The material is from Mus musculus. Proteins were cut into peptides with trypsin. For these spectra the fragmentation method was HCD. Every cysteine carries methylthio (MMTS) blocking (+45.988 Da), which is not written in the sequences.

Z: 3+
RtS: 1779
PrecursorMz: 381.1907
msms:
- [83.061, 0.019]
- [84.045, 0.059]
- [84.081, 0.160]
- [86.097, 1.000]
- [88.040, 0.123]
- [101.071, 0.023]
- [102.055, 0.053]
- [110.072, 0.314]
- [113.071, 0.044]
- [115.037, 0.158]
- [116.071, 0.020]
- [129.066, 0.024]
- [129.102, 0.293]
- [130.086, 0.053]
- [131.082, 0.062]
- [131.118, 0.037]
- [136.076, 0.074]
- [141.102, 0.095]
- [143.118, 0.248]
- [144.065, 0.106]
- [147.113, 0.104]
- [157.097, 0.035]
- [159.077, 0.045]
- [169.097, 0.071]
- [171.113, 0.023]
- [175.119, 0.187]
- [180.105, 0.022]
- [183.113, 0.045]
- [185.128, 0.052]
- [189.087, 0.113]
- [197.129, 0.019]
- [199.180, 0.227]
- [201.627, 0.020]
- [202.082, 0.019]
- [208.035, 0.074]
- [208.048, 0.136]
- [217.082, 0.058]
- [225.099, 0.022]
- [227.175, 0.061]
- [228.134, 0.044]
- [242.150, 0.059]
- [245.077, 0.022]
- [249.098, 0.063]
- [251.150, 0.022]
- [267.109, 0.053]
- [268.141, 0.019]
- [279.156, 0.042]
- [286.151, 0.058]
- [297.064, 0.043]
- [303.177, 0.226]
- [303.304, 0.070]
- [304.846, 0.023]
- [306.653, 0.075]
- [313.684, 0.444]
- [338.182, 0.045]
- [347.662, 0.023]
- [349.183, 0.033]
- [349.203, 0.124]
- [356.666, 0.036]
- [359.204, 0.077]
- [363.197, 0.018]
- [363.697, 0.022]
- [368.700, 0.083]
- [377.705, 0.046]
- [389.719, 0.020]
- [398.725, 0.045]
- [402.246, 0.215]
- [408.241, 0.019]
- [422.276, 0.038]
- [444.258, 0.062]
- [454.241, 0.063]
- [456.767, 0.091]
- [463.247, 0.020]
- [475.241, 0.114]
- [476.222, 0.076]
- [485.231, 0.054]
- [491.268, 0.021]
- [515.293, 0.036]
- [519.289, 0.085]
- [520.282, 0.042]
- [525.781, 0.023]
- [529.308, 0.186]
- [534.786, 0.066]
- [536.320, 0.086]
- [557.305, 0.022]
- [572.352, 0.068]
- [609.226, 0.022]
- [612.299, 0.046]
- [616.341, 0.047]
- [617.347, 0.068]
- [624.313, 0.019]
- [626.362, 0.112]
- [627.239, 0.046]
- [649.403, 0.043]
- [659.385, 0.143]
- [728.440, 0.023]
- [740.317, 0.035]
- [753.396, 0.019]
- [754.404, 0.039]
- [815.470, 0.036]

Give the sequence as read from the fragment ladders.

In neutral form, the 3+ precursor at m/z 381.1907 has a mass of 1140.550 Da.

y series, C-terminal residue first, counted from water plus a proton (19.018):
y1 175.119: +156.101 = R
y2 303.177: +128.058 = Q
y3 402.246: +99.069 = V
y5 572.352: +170.106 = a gap that could be A + V, or G + L/I
y6 659.385: +87.033 = S
Subtracting the last y ion from MH+: 482.17 = an unresolved gap

b ions, from the N-terminus, starting at a proton (1.007):
b2 217.082: +216.075 = a gap that could be D + T, or E + S
b ion 627.239: +410.157 = an unresolved gap
b ion 740.317: +113.078 = L/I
MH+ less water exceeds the last b ion by 383.23, corresponding to an unresolved gap

From b 217.082, y 659.385 and the neutral mass: 266.10 = a gap that could be E + H
From b 627.239, y 572.352 and the neutral mass: 57.03 = G

Putting the steps together: [216.075][266.10]SGLVQR. This is not a full sequence. I and L are not distinguished.

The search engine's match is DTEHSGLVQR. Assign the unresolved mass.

216.075 Da is DT, whose residues add up to 216.075.
266.10 Da is EH, whose residues add up to 266.102.
Its calculated mass is 1140.552 Da, and the precursor gives 1140.550.

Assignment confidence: almost certain
Fragment annotation:
m/z 84.045: immonium E-18
m/z 86.097: immonium L/I
m/z 88.040: a1
m/z 101.071: immonium Q
m/z 102.055: immonium E
m/z 110.072: immonium H
m/z 175.119: y1
m/z 189.087: a2
m/z 201.627: y3^2+
m/z 217.082: b2
m/z 286.151: y2-17
m/z 303.177: y2
m/z 389.719: y7-18^2+
m/z 398.725: y7^2+
m/z 402.246: y3
m/z 454.241: y8-18^2+
m/z 463.247: y8^2+
m/z 572.352: y5
m/z 609.226: b6-18
m/z 627.239: b6
m/z 659.385: y6
m/z 740.317: b7
Probably mixed in: ASNLHTGVPSR (3+, m/z 380.20): b2 159.077, y3 359.204, y5 515.293, y6 616.341, b6 624.313, y7 753.396